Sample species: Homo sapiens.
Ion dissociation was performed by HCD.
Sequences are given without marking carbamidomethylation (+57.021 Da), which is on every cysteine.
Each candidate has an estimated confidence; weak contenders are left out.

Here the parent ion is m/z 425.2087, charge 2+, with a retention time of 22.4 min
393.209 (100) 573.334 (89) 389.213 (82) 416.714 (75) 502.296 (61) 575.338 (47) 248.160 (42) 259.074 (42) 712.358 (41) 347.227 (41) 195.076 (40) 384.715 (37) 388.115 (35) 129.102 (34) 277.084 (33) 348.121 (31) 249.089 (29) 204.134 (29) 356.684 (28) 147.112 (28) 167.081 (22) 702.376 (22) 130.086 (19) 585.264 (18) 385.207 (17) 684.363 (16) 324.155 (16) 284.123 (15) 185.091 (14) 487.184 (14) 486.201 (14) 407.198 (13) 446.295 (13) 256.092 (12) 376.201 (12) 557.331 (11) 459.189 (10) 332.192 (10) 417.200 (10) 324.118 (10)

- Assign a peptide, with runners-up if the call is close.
  #1 M[Oxidation]EALGQGK | 99%

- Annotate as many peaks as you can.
  parent-64^2 393.209, y6 573.334, y4 389.213, y5 502.296, b2-18 259.074, y1-18 129.102, b2 277.084, b3 348.121, a2 249.089, y2 204.134, y1 147.112, y7 702.376, y1-17 130.086, y7-18 684.363, b3-64 284.123, y3 332.192

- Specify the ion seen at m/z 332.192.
  At m/z 332.192 the ion is y3, which denotes the last 3 residues (QGK), charge 1+.

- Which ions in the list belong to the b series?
  b2 and b3.